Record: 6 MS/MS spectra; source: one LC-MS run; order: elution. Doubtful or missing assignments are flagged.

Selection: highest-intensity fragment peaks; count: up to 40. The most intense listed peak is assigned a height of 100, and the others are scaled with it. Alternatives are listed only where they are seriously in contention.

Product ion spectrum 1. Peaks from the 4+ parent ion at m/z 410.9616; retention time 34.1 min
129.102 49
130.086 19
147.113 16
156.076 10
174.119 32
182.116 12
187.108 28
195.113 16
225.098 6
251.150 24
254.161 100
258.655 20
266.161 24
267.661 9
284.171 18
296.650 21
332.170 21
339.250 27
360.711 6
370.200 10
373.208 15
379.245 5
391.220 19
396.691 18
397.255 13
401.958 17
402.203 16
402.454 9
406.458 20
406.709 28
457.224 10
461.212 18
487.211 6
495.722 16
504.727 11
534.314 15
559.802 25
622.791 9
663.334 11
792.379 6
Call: RPHSNAEESVHLHK
Confidence: confident, 99%
Mods: none | Calculated mass: 1639.8179 Da | Precursor mass error: -0.4 ppm | Explained intensity: 72% | Bond coverage: 11 of 13 | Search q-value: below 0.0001 | Protein's organism: Nematostella vectensis | Order taken from the database: R1-P2, S4-N5
Assignments: 129.102 y1-H2O, 130.086 y1-NH3, 147.113 y1, 187.108 b3-H2O^2+, 225.098 int. HS, 251.150 int. HL, 254.161 b2, 266.161 y2-H2O, 267.661 y4^2+, 284.171 y2, 296.650 b5^2+, 332.170 b6^2+, 360.711 y6^2+, 373.208 b3-H2O, 379.245 y3-H2O, 391.220 b3, 396.691 b7^2+, 397.255 y3, 406.458 prec-H2O^4+, 406.709 prec-NH3^4+, 461.212 b8^2+, 495.722 b9-H2O^2+, 504.727 b9^2+, 534.314 y4, 622.791 b11^2+, 663.334 b6, 792.379 b7

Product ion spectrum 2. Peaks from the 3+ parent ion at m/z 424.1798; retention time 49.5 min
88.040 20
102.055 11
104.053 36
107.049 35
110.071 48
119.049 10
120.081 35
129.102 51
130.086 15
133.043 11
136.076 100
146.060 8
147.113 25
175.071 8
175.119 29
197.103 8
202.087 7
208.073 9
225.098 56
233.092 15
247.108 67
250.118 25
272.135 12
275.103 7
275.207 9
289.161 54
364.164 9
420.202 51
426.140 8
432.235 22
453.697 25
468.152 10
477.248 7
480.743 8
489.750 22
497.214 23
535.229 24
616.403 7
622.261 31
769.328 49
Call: NYSHFSDMNR
Confidence: confident, 99%
Mods: none | Calculated mass: 1269.5197 Da | Precursor mass error: -1.6 ppm | Explained intensity: 62% | Bond coverage: 8 of 9 | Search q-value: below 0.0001 | Protein's organism: Nematostella vectensis | Order taken from the database: N1-Y2
Assignments: 88.040 immonium D, 104.053 immonium M, 110.071 immonium H, 120.081 immonium F, 136.076 immonium Y, 175.119 y1, 197.103 int. SH-CO, 225.098 int. SH, 250.118 a2, 272.135 y2-NH3, 289.161 y2, 420.202 y3, 453.697 y7^2+, 497.214 y8^2+, 535.229 y4, 622.261 y5, 769.328 y6

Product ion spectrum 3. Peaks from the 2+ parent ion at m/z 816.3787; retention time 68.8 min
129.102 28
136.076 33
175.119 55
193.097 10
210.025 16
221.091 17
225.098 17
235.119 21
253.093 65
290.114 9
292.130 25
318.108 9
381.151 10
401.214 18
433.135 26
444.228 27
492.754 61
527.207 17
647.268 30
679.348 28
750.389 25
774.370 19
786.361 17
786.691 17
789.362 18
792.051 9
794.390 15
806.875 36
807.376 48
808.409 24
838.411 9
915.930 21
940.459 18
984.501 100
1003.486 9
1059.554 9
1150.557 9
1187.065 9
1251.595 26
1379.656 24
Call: DHQTFTIQEMPER
Confidence: confident, 99%
Mods: none | Calculated mass: 1630.7410 Da | Precursor mass error: +1.2 ppm | Explained intensity: 30% | Bond coverage: 7 of 12 | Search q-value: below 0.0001 | Protein's organism: Nematostella vectensis | Order taken from the database: D1-H2, T6-I7, Q8-M10, P11-E12
Assignments: 175.119 y1, 225.098 a2, 253.093 b2, 381.151 b3, 401.214 y3, 789.362 y6, 807.376 prec-H2O^2+, 1003.486 y8, 1150.557 y9, 1251.595 y10, 1379.656 y11

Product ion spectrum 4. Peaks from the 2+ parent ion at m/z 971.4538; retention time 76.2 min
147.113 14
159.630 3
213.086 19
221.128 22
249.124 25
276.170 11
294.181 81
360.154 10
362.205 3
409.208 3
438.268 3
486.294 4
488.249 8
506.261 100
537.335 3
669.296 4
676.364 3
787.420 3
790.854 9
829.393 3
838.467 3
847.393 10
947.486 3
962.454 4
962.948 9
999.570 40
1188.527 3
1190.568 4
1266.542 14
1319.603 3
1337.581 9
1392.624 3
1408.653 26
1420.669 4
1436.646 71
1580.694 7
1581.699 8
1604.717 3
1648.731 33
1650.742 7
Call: TFIC(+57.02)TENERDAVPDFK
Confidence: confident, 99%
Mods: carbamidomethylation on C4 | Calculated mass: 1940.8938 Da | Precursor mass error: -0.4 ppm | Explained intensity: 87% | Bond coverage: 12 of 15 | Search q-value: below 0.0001 | Protein's organism: Nematostella vectensis | Order taken from the database: T1-F2, N7-E8, R9-D10
Assignments: 147.113 y1, 213.086 int. PD, 221.128 a2, 249.124 b2, 276.170 y2-H2O, 294.181 y2, 360.154 int. PDF, 362.205 b3, 409.208 y3, 488.249 y4-H2O, 506.261 y4, 669.296 b11^2+, 676.364 y6, 790.854 y13^2+, 847.393 y14^2+, 947.486 y8, 962.454 prec-H2O^2+, 962.948 prec-NH3^2+, 1190.568 y10, 1266.542 b10, 1319.603 y11, 1337.581 b11, 1408.653 a12, 1420.669 y12, 1436.646 b12, 1580.694 y13, 1581.699 y13 iso1, 1648.731 b14

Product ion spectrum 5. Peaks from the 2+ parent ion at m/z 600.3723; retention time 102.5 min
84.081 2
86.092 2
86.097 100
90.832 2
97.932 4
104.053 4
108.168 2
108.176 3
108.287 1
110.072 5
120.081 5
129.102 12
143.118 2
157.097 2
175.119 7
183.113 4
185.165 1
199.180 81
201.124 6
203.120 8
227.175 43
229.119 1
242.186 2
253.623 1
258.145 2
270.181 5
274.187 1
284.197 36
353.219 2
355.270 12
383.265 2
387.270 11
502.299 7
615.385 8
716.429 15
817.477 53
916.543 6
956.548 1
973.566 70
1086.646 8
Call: ILGVTTLDIVR
Confidence: confident, 99%
Mods: none | Calculated mass: 1198.7285 Da | Precursor mass error: +1.3 ppm | Explained intensity: 92% | Bond coverage: 10 of 10 | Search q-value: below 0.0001 | Order taken from the database: none
Assignments: 86.097 immonium L/I, 129.102 int. GV-CO, 157.097 int. GV, 175.119 y1, 183.113 int. VT-H2O, 199.180 a2, 201.124 int. VT, 227.175 b2, 229.119 int. LD, 258.145 int. GVT, 270.181 int. LGV, 274.187 y2, 284.197 b3, 355.270 a4, 383.265 b4, 387.270 y3, 502.299 y4, 615.385 y5, 716.429 y6, 817.477 y7, 916.543 y8, 956.548 y9-NH3, 973.566 y9, 1086.646 y10

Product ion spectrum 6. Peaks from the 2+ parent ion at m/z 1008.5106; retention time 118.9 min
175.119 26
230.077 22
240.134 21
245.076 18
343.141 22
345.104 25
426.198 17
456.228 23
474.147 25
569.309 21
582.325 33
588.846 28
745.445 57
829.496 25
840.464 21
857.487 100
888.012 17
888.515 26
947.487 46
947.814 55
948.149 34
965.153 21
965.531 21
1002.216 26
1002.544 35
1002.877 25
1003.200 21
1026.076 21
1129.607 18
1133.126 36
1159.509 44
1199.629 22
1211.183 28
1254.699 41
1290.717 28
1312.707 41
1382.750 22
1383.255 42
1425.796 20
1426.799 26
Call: KFPVTNGIPNMLLNDDEV
Confidence: tentative, 60%
Assignments: 343.141 int. PNM, 345.104 int. NDD, 456.228 int. IPNM, 474.147 int. NDDE, 569.309 int. PNMLL, 582.325 int. PVTNGI, 829.496 a8, 840.464 b8-NH3, 857.487 b8, 1159.509 y10, 1199.629 b11, 1312.707 b12, 1425.796 b13, 1426.799 b13 iso1

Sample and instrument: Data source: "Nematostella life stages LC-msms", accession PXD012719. The sample under study is from Nematostella vectensis. Digested with trypsin. Spectra were recorded on Q Exactive using HCD fragmentation.